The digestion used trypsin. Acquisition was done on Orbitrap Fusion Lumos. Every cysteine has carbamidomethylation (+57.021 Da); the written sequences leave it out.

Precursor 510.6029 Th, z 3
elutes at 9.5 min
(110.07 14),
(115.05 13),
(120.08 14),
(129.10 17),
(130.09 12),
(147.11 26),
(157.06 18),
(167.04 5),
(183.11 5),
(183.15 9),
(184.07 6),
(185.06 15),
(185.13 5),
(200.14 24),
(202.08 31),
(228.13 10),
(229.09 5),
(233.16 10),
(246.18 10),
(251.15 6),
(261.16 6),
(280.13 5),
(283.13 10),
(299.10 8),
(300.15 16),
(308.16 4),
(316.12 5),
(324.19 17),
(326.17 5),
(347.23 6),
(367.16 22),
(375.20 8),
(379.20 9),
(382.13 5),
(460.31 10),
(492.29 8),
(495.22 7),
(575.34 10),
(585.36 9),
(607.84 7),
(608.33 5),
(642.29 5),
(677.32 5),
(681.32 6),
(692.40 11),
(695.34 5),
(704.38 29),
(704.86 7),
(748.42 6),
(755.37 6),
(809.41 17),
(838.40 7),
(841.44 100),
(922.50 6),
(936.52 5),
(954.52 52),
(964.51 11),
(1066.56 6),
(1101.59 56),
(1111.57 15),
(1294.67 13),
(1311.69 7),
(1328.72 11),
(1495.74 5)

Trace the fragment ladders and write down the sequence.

Since the precursor at m/z 510.6029 has charge 3+, its neutral mass is 1528.787 Da.

y series, C-terminal residue first, counted from water plus a proton (19.018):
y1 147.11: +128.09 = K
y2 246.18: +99.07 = V
y3 347.23: +101.05 = T
y4 460.31: +113.08 = L/I
y5 575.34: +115.03 = D
y6 704.38: +129.04 = E
y7 841.44: +137.06 = H
y8 954.52: +113.08 = L/I
y9 1101.59: +147.07 = F
y11 1328.72: +227.13 = a gap that may be A + R, or L/I + N, or Q + V (this step gives no order)
Step from the final y ion to the whole peptide (MH+): 201.07 = a gap that may be N + S (this step gives no order)

The b ladder begins at 1.007 (a proton) and is read from the N-terminus:
b2 202.08: +201.07 = a gap that may be N + S (this step gives no order)
b3 316.12: +114.04 = N

From b 316.12, y 1101.59 and the neutral mass: 113.09 = L/I

Result: <gap 201.07>NLFLHEDLTVK, incomplete where a mass is shown. Mass does not tell L from I, so L stands for either.

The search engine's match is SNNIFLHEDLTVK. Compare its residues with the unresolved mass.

201.07: SN, 201.075 by calculation
Whole peptide: calculated 1528.789 Da, measured 1528.787.

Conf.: secure
Identified fragments:
ion	m/z
y1 +K	147.11
y2 +V	246.18
y3 +T	347.23
y4 +L	460.31
y5 +D	575.34
y6 +E	704.38
y7 +H	841.44
y8 +L	954.52
y9 +F	1101.59
y10(2+) +I	607.84
y11 +N	1328.72
b2 +SN	202.08
b3 +N	316.12
y1-18	129.10
y1-17	130.09
y8-18	936.52
y11-17	1311.69
b2-18	184.07
b2-17	185.06
b3-17	299.10
int. NI-28	200.14
int. NI	228.13
int. NN	229.09
int. IF-28	233.16
int. LH	251.15
int. IF	261.16
int. NIF	375.20
int. HED	382.13
int. LHED	495.22
immonium H	110.07
immonium F	120.08